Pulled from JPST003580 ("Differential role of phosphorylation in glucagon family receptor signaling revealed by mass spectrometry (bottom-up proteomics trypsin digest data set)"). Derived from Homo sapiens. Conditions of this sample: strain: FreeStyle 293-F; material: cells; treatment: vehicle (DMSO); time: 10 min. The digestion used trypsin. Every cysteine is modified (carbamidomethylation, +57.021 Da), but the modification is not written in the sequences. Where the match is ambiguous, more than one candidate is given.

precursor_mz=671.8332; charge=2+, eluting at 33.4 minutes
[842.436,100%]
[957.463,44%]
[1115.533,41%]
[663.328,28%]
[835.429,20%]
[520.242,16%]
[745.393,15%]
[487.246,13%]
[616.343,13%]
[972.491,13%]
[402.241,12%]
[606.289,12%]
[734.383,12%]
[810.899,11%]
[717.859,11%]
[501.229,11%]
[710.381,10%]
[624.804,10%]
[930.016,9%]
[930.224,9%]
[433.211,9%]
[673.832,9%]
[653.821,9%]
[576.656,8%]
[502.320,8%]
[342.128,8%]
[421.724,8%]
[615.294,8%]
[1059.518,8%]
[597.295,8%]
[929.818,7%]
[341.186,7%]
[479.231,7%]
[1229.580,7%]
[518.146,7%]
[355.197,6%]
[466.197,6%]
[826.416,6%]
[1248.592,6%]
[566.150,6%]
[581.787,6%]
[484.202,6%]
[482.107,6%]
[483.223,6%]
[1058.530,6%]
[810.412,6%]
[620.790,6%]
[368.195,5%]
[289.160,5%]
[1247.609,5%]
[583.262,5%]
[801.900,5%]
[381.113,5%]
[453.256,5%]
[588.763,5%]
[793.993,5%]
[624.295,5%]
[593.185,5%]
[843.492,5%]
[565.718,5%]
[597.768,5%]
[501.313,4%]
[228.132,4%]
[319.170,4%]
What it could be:
1. LNGTDPEDVIRN (confidence 0.99)
Monoisotopic mass: 1341.6525 Da | Mass error: -0.5 ppm | Bonds covered: 10 of 11 | Specificity: one end was not made by the enzyme | Order taken from the database: R11-N12
Assignments: 289.160 = y2, 402.241 = y3, 501.313 = y4, 616.343 = y5, 745.393 = y6, 842.436 = y7, 421.724 = y7++, 957.463 = y8, 479.231 = y8++, 1058.530 = y9, 1115.533 = y10, 1229.580 = y11, 615.294 = y11++, 228.132 = b2, 501.229 = b5, 606.289 = y11-H2O++, 368.195 = b4-H2O, 483.223 = b5-H2O, 484.202 = b5-NH3, 597.295 = b11-NH3++, 663.328 = p-NH3++, 342.128 = DPE internal, 710.381 = PEDVIR internal